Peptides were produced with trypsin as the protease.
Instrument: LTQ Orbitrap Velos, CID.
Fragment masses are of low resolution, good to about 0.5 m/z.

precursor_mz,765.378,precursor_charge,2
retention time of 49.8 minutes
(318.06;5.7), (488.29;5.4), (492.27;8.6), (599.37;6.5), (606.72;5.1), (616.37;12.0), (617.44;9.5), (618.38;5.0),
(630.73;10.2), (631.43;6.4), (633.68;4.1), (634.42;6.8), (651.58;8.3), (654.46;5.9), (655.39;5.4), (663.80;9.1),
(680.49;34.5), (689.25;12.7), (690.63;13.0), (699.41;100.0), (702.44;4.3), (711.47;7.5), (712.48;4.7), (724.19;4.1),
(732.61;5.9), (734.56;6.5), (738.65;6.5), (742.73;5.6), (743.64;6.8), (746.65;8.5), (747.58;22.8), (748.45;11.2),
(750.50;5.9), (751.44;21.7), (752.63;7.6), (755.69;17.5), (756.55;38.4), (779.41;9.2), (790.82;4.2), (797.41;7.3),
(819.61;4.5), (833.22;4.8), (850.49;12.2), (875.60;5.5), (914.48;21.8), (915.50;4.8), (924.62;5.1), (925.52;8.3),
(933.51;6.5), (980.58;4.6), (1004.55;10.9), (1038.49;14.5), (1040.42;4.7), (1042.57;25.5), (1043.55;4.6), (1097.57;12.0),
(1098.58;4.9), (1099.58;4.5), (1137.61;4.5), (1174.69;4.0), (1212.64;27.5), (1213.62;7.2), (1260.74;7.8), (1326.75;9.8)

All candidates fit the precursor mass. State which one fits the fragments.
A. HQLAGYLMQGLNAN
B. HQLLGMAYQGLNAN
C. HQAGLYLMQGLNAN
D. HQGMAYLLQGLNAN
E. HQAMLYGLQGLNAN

The answer is B. The number of matched b and y ions is 12 for A, 17 for B, 12 for C, 11 for D and 11 for E.

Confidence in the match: 99%
Ion assignments:
699.41,b13(2+)
756.55,precursor-H2O(2+)
680.49,b6
1212.64,b11
1042.57,b9
914.48,b8
751.44,b7
1038.49,y10
850.49,y8
616.37,y6
1326.75,b12
779.41,y7
663.80,b12(2+)
492.27,b4
752.63,b7+i
1213.62,b11+i
599.37,y6-NH3
318.06,y3
488.29,y5
915.50,b8+i
1043.55,b9+i
1099.58,b10